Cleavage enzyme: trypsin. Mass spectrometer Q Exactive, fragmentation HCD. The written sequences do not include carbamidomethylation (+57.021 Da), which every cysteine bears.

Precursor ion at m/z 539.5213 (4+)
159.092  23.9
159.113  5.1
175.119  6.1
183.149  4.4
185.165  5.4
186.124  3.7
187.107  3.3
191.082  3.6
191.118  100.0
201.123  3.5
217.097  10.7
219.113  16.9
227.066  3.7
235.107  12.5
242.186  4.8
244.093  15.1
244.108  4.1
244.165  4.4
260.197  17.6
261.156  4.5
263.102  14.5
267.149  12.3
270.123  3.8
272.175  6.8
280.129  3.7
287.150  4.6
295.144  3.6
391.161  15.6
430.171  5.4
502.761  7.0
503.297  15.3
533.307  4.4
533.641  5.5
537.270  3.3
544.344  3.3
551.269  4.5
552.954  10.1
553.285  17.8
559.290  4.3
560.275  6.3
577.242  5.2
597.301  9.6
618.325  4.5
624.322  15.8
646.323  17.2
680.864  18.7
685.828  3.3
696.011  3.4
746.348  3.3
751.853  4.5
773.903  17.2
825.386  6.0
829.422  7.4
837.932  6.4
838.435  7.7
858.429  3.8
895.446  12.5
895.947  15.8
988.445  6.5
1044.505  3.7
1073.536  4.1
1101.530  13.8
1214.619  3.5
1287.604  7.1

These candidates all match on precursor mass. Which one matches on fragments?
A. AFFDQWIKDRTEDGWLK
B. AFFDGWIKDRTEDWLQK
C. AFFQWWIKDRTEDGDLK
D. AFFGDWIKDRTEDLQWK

A (AFFDQWIKDRTEDGWLK). b and y ions matched to peaks: 13 for A, 5 for B, 5 for C and 4 for D.

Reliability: high, 99%
Interpreted peaks:
m/z 159.092: imm(W)
m/z 191.118: a2
m/z 219.113: b2
m/z 235.107: internal-FD-CO
m/z 242.186: y2-H2O
m/z 244.093: internal-DQ
m/z 244.108: internal-GW
m/z 260.197: y2
m/z 263.102: internal-FD
m/z 267.149: internal-FF-CO
m/z 295.144: internal-FF
m/z 391.161: internal-FDQ
m/z 430.171: internal-DQW
m/z 502.761: y8²⁺
m/z 503.297: y4
m/z 551.269: y9-H2O²⁺
m/z 560.275: y9²⁺
m/z 577.242: internal-FDQW
m/z 597.301: y14³⁺
m/z 618.325: y5
m/z 624.322: y10²⁺
m/z 646.323: y15³⁺
m/z 680.864: y11²⁺
m/z 773.903: y12²⁺
m/z 829.422: y13-NH3²⁺
m/z 837.932: y13²⁺
m/z 838.435: y13²⁺ isotope
m/z 895.446: y14²⁺
m/z 895.947: y14²⁺ isotope
m/z 1101.530: y9-H2O